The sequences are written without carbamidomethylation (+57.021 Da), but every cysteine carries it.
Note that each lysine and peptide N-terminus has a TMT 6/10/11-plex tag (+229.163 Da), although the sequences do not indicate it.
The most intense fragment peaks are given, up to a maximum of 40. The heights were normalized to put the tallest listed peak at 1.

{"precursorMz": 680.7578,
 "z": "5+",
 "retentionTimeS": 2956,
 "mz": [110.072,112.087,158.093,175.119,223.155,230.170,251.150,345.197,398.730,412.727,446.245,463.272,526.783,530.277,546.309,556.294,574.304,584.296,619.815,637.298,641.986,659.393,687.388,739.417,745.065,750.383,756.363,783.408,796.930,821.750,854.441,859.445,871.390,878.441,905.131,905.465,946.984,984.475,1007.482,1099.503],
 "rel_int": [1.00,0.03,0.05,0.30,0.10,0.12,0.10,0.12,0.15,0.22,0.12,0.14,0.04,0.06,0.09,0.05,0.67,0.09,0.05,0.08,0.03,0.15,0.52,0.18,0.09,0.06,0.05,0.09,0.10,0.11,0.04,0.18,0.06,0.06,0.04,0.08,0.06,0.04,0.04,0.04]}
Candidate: DTQLHLDDALRGQDDLKEQLAM[Dioxidation]VER [85%] or none of these [15%]
Mods: dioxidation on M22
Precursor error: +0.6 ppm
Explained intensity: 90%
Cleavages seen: 18 of 24
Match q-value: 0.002
Protein: Myosin-4 (Myh4, Q5SX39)
Precursor neutral mass: 3398.753 Da
Annotation: imm H 110.072, imm R-NH3 112.087, y1-NH3 158.093, y1 175.119, internal LH-CO 223.155, cleaved tag 230.170, internal LH 251.150, b1 345.197, b5 2+ 412.727, b2 446.245, b7 2+ 526.783, a3 546.309, b3-H2O 556.294, b3 574.304, b8 2+ 584.296, b9 2+ 619.815, y5 637.298, a4 659.393, b4 687.388, y10 2+ 739.417, y17 3+ 745.065, y6 750.383, y18 3+ 783.408, y11 2+ 796.930, y19 3+ 821.750, y12 2+ 854.441, y20 3+ 859.445, y7 878.441, y21 3+ 905.131, y21 3+ M+1 905.465, y14 2+ 946.984, y8 1007.482

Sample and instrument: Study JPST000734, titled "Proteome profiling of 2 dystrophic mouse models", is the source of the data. Sampled organism(s): Mus musculus. The sample: strain: C57BL/6 background; material: tibialis anterior muscle; health: mixed: healthy and Duchenne muscular dystrophy models; time: 80 weeks of age; multiplexed genotypes: wild type, mdx, mdx52 (3 mice each); fraction: IEF fraction 33. The proteins had been digested by trypsin. Acquired on Q Exactive with HCD.